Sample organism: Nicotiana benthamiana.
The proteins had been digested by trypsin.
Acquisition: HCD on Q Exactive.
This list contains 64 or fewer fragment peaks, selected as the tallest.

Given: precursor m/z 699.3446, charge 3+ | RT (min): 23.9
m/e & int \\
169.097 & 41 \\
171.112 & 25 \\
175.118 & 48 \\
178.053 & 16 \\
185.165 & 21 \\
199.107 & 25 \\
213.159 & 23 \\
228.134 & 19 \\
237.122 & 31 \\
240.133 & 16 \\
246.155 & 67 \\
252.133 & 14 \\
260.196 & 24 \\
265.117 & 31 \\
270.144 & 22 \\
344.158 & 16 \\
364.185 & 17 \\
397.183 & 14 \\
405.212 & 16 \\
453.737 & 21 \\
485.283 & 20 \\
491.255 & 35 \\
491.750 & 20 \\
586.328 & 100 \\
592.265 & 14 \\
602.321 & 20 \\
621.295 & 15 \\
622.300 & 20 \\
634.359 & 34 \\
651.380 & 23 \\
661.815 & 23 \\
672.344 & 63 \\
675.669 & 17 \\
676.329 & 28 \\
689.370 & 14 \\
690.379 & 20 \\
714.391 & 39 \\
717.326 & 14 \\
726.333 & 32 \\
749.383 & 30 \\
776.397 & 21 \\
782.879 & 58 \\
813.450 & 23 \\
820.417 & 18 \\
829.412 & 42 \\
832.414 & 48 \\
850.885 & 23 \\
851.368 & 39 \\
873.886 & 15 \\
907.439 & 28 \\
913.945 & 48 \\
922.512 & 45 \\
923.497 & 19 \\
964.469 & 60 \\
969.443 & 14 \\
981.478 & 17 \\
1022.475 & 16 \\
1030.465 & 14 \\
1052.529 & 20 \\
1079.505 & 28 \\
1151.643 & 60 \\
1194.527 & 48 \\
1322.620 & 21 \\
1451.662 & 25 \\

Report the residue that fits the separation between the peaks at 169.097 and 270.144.
That is a gap of 101.047, so it matches threonine (T) (residue mass 101.048).

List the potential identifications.
* APTYVIEKDGDSADTC[Carbamidomethyl]IIK - 99%

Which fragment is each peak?
  169.097 b(2)
  252.133 b(3)-H2O
  260.196 y(2)
  270.144 b(3)
  364.185 internal TYV
  634.359 y(5)
  661.815 y(12)^2
  675.669 y(18)^3
  717.326 y(13)-H2O^2
  726.333 y(13)^2
  749.383 y(6)
  782.879 y(14)^2
  820.417 y(7)
  832.414 y(15)^2
  913.945 y(16)^2
  964.469 y(17)^2
  1022.475 y(9)
  1079.505 y(10)
  1194.527 y(11)
  1322.620 y(12)
  1451.662 y(13)